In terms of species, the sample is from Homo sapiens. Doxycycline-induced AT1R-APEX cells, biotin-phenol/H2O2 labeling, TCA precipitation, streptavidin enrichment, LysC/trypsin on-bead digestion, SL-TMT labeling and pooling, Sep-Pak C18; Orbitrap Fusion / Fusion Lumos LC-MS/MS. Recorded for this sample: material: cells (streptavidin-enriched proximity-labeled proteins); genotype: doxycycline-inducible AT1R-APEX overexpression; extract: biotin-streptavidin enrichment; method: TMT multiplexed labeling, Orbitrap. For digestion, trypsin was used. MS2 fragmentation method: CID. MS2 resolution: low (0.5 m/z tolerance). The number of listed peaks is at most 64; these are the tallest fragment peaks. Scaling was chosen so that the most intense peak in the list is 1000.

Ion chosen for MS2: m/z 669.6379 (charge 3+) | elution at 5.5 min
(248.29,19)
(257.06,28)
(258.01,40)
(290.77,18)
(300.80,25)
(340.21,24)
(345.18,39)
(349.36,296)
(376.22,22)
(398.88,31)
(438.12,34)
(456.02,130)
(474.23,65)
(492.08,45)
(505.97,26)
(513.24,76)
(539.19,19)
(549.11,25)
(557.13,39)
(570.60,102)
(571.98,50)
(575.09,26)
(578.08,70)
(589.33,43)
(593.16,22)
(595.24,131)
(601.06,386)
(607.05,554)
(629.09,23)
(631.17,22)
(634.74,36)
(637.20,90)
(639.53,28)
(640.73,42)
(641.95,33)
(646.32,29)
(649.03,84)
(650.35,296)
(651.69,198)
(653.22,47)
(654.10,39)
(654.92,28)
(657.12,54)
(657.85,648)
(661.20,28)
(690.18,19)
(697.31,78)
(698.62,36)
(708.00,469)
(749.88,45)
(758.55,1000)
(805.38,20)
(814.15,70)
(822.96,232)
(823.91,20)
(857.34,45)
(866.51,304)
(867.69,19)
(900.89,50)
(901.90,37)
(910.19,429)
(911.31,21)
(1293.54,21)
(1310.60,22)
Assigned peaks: 257.06 is y2++, 258.01 is b3-H2O, 349.36 is y4++, 376.22 is y1, 456.02 is y6++, 492.08 is b5, 570.60 is y8++, 575.09 is b6-H2O, 593.16 is b6, 601.06 is y14-H2O+++, 607.05 is y14+++, 650.35 is y9++, 697.31 is y4, 708.00 is y10++ or b7, 758.55 is y11++, 822.96 is y12++, 866.51 is y13++, 910.19 is y6 or y14++
Interpretation: STSSETDC(+57.02)NDNVPSHK(+229.16)
Certainty: 99%
Alternatives: nothing close
PTMs: carbamidomethylation on C8 and a TMT 6/10/11-plex tag on K16; Elemental formula: C76[13C]4H128N23[15N]O34S; Error: +3.4 ppm; Share of listed intensity explained: 63%; Cleavages seen: 11 of 15; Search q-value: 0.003; Protein match: GRB2-associated-binding protein 1 (GAB1, Q13480); Observed mass: 2005.892 Da; Residues whose order the peaks leave open: S1-T2, N9-D10, N11-V12, P13-S14